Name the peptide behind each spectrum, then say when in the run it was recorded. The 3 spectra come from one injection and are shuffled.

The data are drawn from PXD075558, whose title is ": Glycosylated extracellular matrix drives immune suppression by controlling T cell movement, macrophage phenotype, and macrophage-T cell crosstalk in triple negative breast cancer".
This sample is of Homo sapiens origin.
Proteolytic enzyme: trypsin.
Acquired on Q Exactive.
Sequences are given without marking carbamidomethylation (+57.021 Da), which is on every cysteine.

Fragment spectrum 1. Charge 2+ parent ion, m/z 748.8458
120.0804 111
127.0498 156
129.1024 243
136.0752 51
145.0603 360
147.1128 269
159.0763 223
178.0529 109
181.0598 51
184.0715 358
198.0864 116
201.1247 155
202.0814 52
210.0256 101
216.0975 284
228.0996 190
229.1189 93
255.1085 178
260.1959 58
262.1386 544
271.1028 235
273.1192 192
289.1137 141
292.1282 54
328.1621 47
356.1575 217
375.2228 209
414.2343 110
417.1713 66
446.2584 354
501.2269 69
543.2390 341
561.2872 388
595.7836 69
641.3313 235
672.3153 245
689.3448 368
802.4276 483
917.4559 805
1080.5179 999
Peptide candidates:
1. [Carbamyl]-TGSQYDIQDAIDK	strong
Matched peaks:
120.0804 111 unassigned
127.0498 156 unassigned
129.1024 243 y1-H2O
136.0752 51 immonium Y
145.0603 360 b1
147.1128 269 y1
159.0763 223 unassigned
178.0529 109 unassigned
181.0598 51 unassigned
184.0715 358 b2-H2O
198.0864 116 internal SQ-H2O
201.1247 155 internal DI-CO
202.0814 52 b2
210.0256 101 unassigned
216.0975 284 internal SQ
228.0996 190 unassigned
229.1189 93 internal DI
255.1085 178 internal GSQ-H2O
260.1959 58 unassigned
262.1386 544 y2
271.1028 235 b3-H2O
273.1192 192 internal GSQ
289.1137 141 b3
292.1282 54 internal QY
328.1621 47 unassigned
356.1575 217 unassigned
375.2228 209 y3
414.2343 110 unassigned
417.1713 66 b4
446.2584 354 y4
501.2269 69 unassigned
543.2390 341 unassigned
561.2872 388 y5
595.7836 69 y10-H2O++
641.3313 235 unassigned
672.3153 245 y6-NH3
689.3448 368 y6
802.4276 483 y7
917.4559 805 y8
1080.5179 999 y9
Recorded at 88.0 min

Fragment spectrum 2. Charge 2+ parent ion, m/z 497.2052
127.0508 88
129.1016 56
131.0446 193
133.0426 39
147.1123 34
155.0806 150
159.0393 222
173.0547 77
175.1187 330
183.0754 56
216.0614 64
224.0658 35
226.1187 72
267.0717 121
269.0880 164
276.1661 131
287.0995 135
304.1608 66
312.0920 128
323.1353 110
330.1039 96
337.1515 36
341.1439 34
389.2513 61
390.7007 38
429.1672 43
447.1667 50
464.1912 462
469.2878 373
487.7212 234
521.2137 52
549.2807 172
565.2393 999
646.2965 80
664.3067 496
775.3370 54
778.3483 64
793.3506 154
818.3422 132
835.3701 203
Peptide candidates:
1. [Carbamyl]-DGNVTCER	strong
Matched peaks:
127.0508 88 unassigned
129.1016 56 unassigned
131.0446 193 a1
133.0426 39 immonium C(cam)
147.1123 34 unassigned
155.0806 150 unassigned
159.0393 222 b1
173.0547 77 unassigned
175.1187 330 y1
183.0754 56 unassigned
216.0614 64 b2
224.0658 35 unassigned
226.1187 72 unassigned
267.0717 121 unassigned
269.0880 164 unassigned
276.1661 131 unassigned
287.0995 135 unassigned
304.1608 66 y2
312.0920 128 b3-H2O
323.1353 110 unassigned
330.1039 96 b3
337.1515 36 unassigned
341.1439 34 unassigned
389.2513 61 unassigned
390.7007 38 unassigned
429.1672 43 b4
447.1667 50 y3-NH3
464.1912 462 y3
469.2878 373 unassigned
487.7212 234 unassigned
521.2137 52 unassigned
549.2807 172 unassigned
565.2393 999 y4
646.2965 80 y5-H2O
664.3067 496 y5
775.3370 54 unassigned
778.3483 64 y6
793.3506 154 unassigned
818.3422 132 y7-NH3
835.3701 203 y7
Recorded at 37.9 min

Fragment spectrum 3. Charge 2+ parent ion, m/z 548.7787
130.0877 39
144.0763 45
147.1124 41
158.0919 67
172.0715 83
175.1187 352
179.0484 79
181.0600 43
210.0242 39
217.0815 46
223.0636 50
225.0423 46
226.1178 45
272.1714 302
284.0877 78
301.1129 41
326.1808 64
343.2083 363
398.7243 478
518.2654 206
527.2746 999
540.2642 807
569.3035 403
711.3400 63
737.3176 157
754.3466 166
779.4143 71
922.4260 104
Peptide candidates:
1. [Carbamyl]-QEARPEPAR	strong
Matched peaks:
130.0877 39 unassigned
144.0763 45 a1
147.1124 41 unassigned
158.0919 67 y1-NH3
172.0715 83 b1
175.1187 352 y1
179.0484 79 unassigned
181.0600 43 unassigned
210.0242 39 unassigned
217.0815 46 unassigned
223.0636 50 unassigned
225.0423 46 unassigned
226.1178 45 unassigned
272.1714 302 unassigned
284.0877 78 b2-NH3
301.1129 41 b2
326.1808 64 y3-NH3
343.2083 363 y3
398.7243 478 y7++
518.2654 206 unassigned
527.2746 999 unassigned
540.2642 807 p-NH3++
569.3035 403 y5
711.3400 63 unassigned
737.3176 157 b6-NH3
754.3466 166 b6
779.4143 71 y7-NH3
922.4260 104 unassigned
Recorded at 33.2 min